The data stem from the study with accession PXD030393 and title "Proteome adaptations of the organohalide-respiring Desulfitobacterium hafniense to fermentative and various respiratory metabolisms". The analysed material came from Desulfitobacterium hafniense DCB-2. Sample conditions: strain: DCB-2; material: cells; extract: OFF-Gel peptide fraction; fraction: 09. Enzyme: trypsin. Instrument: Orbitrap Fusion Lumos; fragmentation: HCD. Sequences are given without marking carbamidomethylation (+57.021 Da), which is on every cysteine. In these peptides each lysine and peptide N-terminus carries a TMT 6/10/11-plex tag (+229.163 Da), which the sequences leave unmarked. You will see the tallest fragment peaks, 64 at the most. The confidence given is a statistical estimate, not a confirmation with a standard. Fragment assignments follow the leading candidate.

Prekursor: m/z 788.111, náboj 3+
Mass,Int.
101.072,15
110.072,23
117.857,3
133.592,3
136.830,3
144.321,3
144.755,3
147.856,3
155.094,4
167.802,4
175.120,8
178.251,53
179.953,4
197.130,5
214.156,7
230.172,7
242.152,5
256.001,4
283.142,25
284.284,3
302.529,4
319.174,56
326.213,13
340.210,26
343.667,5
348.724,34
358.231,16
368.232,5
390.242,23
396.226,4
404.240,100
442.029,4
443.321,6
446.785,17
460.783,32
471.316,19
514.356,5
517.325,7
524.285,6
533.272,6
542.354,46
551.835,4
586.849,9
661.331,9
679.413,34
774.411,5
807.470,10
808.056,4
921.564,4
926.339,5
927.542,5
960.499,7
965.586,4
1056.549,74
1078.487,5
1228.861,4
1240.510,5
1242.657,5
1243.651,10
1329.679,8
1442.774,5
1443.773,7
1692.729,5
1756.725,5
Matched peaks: 175.120 y1; 319.174 y3; 533.272 y5; 661.331 y6; 774.411 y7; 1056.549 y10; 1242.657 y12; 1329.679 y13; 1442.774 y14; 358.231 b1; 471.316 b2; 542.354 b3; 679.413 b4; 340.210 b4^2; 807.470 b5; 404.240 b5^2; 460.783 b6^2; 517.325 b7^2; 551.835 b8-18^2; 443.321 a2; 514.356 a3; 197.130 internal-VP; 214.156 internal-QL-28; 242.152 internal-QL; 283.142 internal-PGQ; 396.226 internal-PGQI; 524.285 internal-PGQIQ; 101.072 immonium Q; 110.072 immonium H; 230.172 intact tag; 1443.773 y14 iso1
Best match: QIAHQLLSSVPGQIQVDGSR
Reliability: confident
Alternative assignments: none found
Elemental formula: C99[13C]4H173N30[15N]O32
Calculated monoisotopic mass: 2361.2967 Da
Intensity explained: 69%
Bonds covered: 14 of 19
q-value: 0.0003
From protein: Uncharacterized protein (Dhaf_3031, B8FZZ3)
Residues: 32-51
Taxon: Desulfitobacterium hafniense
Termini: one end was not made by the enzyme
Order not shown by the fragments: S9-V10, P11-Q13, V16-D17, G18-S19